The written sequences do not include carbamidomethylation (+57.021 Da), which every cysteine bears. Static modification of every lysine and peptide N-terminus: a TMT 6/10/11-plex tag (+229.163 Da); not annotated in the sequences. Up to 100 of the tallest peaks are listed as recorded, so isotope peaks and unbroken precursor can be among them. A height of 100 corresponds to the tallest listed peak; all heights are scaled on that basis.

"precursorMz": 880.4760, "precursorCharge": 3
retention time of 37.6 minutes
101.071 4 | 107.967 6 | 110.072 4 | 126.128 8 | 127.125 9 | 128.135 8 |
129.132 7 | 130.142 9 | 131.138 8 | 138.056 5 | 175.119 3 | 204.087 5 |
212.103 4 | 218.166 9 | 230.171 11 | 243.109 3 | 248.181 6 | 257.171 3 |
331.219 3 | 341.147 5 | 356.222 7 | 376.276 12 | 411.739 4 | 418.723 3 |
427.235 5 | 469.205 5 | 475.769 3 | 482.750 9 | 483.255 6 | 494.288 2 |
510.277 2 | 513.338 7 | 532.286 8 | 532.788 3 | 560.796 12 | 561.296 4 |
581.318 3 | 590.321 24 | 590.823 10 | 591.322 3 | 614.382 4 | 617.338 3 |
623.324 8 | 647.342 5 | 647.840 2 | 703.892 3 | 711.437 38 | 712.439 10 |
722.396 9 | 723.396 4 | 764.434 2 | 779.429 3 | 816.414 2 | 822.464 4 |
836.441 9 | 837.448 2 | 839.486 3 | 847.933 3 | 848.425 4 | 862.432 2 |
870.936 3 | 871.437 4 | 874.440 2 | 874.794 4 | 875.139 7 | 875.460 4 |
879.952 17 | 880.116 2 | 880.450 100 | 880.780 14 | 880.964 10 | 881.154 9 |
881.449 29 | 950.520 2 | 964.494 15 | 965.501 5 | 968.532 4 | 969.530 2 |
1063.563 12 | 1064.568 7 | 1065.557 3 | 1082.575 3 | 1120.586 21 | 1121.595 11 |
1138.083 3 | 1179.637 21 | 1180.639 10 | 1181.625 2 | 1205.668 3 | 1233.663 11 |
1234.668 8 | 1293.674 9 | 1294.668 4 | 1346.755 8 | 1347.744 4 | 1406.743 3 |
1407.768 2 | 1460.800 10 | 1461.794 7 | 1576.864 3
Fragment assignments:
- y1, 376.28
- y2, 513.34
- y2^2, 257.17
- y3, 614.38
- y4, 711.44
- y4^2, 356.22
- y5, 839.49
- y6, 968.53
- y7, 1082.58
- y8, 1179.64
- y8^2, 590.32
- y9, 1293.67
- y9^2, 647.34
- y10, 1406.74
- y10^2, 703.89
- y12, 1576.86
- b1, 331.22
- b2, 494.29
- b3, 623.32
- b4, 722.40
- b5, 836.44
- b6, 964.49
- b7, 1063.56
- b8, 1120.59
- b9, 1233.66
- b10, 1346.76
- b11, 1460.80
- y5-NH3, 822.46
- y5-NH3^2, 411.74
- y6-H2O, 950.52
- y6-H2O^2, 475.77
- y7-NH3, 1065.56
- y8-H2O^2, 581.32
- a9, 1205.67
- prec-NH3^3, 874.79
- NP internal, 212.10
- NQ internal, 243.11
- PNE internal, 341.15
- PNEQ internal, 469.21
- immonium Q, 101.07
- immonium H, 110.07
- tag ion, 230.17
- reporter, 126.13
- reporter, 127.13
- reporter, 128.14
- reporter, 129.13
- reporter, 130.14
- reporter, 131.14
- y8^2 M+1, 590.82
- y8^2 M+2, 591.32
- y9^2 M+1, 647.84
- y4 M+1, 712.44
- b4 M+1, 723.40
- b5 M+1, 837.45
- b6 M+1, 965.50
- y6 M+1, 969.53
- b7 M+1, 1064.57
- b8 M+1, 1121.60
- y8 M+1, 1180.64
- b9 M+1, 1234.67
- y9 M+1, 1294.67
- b11 M+1, 1461.79
Ranked matches:
1. TYEVNQVGILNPNEQPTHK, probability 99%
Mods: only the fixed ones
Formula: C111[13C]8H189N29[15N]2O36
Theoretical neutral mass: 2638.4121 Da
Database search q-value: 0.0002
Protein's organism: Rattus norvegicus
Observed mass: 2638.406 Da
Order not fixed by the main ion series: none

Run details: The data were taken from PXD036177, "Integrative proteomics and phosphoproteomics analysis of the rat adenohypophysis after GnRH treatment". Biological source: Rattus norvegicus. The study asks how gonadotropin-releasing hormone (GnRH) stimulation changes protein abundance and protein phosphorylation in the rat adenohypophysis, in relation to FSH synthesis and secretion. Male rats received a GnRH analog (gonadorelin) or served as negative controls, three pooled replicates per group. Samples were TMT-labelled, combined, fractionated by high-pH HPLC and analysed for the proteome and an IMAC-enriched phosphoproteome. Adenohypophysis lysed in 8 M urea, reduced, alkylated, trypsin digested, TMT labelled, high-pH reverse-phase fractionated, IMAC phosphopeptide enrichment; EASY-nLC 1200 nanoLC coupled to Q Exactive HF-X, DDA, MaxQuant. Experimental condition: material: adenohypophysis; multiplexed conditions: negative control and GnRH (gonadorelin) treated. Protein cleavage by trypsin. Fragmentation = HCD.